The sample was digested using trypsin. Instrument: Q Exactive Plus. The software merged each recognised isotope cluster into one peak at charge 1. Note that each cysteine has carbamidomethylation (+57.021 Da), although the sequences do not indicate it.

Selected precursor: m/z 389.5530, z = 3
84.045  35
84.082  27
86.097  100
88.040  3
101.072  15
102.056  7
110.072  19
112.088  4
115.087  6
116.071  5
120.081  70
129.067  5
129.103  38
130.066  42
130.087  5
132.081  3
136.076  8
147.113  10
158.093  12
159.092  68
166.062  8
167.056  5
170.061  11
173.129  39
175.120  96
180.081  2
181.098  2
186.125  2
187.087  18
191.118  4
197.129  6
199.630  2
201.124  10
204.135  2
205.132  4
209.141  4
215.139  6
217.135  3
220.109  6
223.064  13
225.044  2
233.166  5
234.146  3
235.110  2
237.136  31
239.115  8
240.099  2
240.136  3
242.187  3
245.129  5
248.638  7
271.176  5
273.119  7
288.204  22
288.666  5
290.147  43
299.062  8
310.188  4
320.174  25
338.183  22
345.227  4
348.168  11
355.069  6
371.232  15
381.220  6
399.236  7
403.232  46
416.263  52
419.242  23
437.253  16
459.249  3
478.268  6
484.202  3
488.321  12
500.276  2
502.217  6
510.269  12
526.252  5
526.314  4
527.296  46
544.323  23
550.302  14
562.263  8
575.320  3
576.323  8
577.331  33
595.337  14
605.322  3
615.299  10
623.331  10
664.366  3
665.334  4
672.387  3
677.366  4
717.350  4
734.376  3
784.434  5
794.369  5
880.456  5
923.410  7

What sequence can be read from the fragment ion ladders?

The neutral mass is 1165.637 Da for the 3+ precursor at m/z 389.5530.

y ions: C-terminus first, starting mass water plus a proton (19.018):
y1 175.120: +156.102 = R
y2 288.204: +113.084 = L/I
y3 416.263: +128.059 = Q
y4 544.323: +128.060 = Q
The whole peptide (MH+) lies 622.32 above the last y ion, matching a stretch that the mass alone does not identify

Series: b; read from: N-terminus; start: a proton (1.007):
b2 237.136: +236.129 = a gap that may be H + V (this step gives no order)
b3 338.183: +101.047 = T
b4 437.253: +99.070 = V
b5 623.331: +186.078 = W

That gives (236.129 Da)TVWQQLR; these steps do not settle the rest. L stands for leucine or isoleucine, which have the same mass.

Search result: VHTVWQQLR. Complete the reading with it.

236.129: VH, 236.127 by calculation
Total: 1165.636 Da calculated, 1165.637 Da from the precursor.

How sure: 0.99
Peak annotations: imm Q-NH3 = 84.045, imm L/I = 86.097, imm Q = 101.072, imm H = 110.072, imm R-NH3 = 112.088, y1-NH3 = 158.093, imm W = 159.092, internal TV-CO = 173.129, y1 = 175.120, internal TV = 201.124, a2 = 209.141, b2 = 237.136, internal HT = 239.115, y2-NH3 = 271.176, y2 = 288.204, a3 = 310.188, b3-H2O = 320.174, b3 = 338.183, y3-NH3 = 399.236, y3 = 416.263, b4-H2O = 419.242, b4 = 437.253, y4-H2O = 526.314, y4-NH3 = 527.296, y4 = 544.323, a5 = 595.337, b5-H2O = 605.322, b5 = 623.331